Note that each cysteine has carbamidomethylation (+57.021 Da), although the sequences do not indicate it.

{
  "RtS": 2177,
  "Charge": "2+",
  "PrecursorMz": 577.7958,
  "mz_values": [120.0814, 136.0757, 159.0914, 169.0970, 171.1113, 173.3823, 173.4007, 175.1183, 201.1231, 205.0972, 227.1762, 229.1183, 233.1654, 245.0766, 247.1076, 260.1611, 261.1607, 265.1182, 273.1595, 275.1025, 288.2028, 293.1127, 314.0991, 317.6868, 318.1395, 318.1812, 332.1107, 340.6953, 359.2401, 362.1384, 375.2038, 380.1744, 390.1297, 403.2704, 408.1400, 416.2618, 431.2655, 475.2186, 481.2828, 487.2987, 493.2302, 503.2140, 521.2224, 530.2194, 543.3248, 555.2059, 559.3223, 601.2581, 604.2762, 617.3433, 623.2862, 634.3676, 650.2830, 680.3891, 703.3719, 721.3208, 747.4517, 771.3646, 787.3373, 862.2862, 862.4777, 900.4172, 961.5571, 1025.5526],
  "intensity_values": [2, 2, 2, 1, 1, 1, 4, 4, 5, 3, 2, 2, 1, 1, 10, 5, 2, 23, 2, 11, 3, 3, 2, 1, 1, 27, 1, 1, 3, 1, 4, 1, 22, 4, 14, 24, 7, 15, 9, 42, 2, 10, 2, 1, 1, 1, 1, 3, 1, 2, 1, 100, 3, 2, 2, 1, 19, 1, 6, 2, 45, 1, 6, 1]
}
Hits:
- EYDIFAGALR | 0.99
Mods: none | Molecular formula: C53H79N13O16 | Matched intensity: 72% | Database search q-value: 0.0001 | Protein's organism: Ferrimicrobium acidiphilum
Peak annotations:
mz,ion
175.1183,y1
288.2028,y2
359.2401,y3
416.2618,y4
487.2987,y5
634.3676,y6
317.6868,y6²⁺
747.4517,y7
862.4777,y8
293.1127,b2
408.1400,b3
521.2224,b4
617.3433,y6-NH3
275.1025,b2-H2O
390.1297,b3-H2O
503.2140,b4-H2O
650.2830,b5-H2O
721.3208,b6-H2O
265.1182,a2
493.2302,a4
201.1231,internal DI-CO
229.1183,internal DI
233.1654,internal IF-CO
261.1607,internal IF
120.0814,immonium F
136.0757,immonium Y

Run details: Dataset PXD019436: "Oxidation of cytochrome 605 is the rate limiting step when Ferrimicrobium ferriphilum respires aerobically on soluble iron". The sample was prepared from Ferrimicrobium acidiphilum DSM 19497. Conditions of this sample: run type: fraction series; strain: DSM 19497; material: cells; fraction: basic reverse phase fraction 10. The enzyme used for digestion was trypsin. Instrument: Orbitrap Fusion, HCD.